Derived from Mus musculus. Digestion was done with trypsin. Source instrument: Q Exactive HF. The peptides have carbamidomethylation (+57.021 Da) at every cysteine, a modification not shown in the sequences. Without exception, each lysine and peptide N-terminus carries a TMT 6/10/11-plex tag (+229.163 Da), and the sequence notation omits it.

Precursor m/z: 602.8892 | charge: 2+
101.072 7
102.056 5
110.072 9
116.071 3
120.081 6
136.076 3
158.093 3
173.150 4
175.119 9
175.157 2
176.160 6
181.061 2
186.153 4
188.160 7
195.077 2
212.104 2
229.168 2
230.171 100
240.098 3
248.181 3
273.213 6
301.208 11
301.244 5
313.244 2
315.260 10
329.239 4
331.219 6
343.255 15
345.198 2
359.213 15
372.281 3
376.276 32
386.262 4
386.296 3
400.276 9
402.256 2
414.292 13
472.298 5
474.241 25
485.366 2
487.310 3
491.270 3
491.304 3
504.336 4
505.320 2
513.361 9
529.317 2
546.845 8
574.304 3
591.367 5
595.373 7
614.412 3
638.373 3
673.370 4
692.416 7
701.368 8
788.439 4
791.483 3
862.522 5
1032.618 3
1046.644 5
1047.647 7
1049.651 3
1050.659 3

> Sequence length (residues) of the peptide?
A total of 7 residues.

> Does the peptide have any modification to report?
No reportable modification.

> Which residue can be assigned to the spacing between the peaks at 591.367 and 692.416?
A gap of 101.049 fits threonine (T), residue mass 101.048.

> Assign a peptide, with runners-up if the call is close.
1. LAVTSQK	0.98

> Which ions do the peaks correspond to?
101.072: imm(Q)
230.171: intact tag
315.260: a1
343.255: b1
376.276: y1
386.296: a2
414.292: b2
485.366: a3
487.310: y2-NH3
504.336: y2
513.361: b3
591.367: y3
614.412: b4
692.416: y4
791.483: y5
862.522: y6

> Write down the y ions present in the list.
y1, y2, y3, y4, y5 and y6.

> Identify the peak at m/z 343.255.
The ion at m/z 343.255 is b1, corresponding to the first residue (L), charge 1+.